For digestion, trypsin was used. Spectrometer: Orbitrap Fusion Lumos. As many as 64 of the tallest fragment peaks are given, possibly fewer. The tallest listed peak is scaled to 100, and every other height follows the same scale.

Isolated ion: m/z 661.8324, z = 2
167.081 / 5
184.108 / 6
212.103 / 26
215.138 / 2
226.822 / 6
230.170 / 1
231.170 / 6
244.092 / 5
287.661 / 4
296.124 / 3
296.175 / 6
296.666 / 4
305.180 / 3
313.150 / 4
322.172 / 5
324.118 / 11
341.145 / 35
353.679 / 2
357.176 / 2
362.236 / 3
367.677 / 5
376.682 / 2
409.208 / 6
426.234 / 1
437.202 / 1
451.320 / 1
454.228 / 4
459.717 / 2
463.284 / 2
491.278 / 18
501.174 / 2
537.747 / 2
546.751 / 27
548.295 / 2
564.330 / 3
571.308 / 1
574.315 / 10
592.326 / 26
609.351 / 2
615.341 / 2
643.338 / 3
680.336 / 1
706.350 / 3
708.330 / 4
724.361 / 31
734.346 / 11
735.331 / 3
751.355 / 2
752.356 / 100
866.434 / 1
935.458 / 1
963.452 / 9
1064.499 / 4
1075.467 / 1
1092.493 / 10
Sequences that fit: {"(+304.21)-GETC(+57.02)PNELV": "99%"}
Matched intensity: 71% | Neutral mass: 1321.650 Da | Residues whose order the peaks leave open: P5-N6, L8-V9
Annotated peaks:
- 752.356: b4
- 341.145: internal PNE
- 724.361: a4
- 212.103: internal PN
- 592.326: b3
- 491.278: b2
- 734.346: b4-H2O
- 1092.493: b7
- 574.315: b3-H2O
- 963.452: b6
- 184.108: internal PN-CO
- 231.170: y2
- 244.092: internal NE
- 1064.499: a7
- 454.228: internal PNEL
- 564.330: a3
- 362.236: b1
- 463.284: a2
- 357.176: internal NEL
- 501.174: internal C(+57.02)PNE
- 571.308: y5
- 935.458: a6
- 1075.467: b7-NH3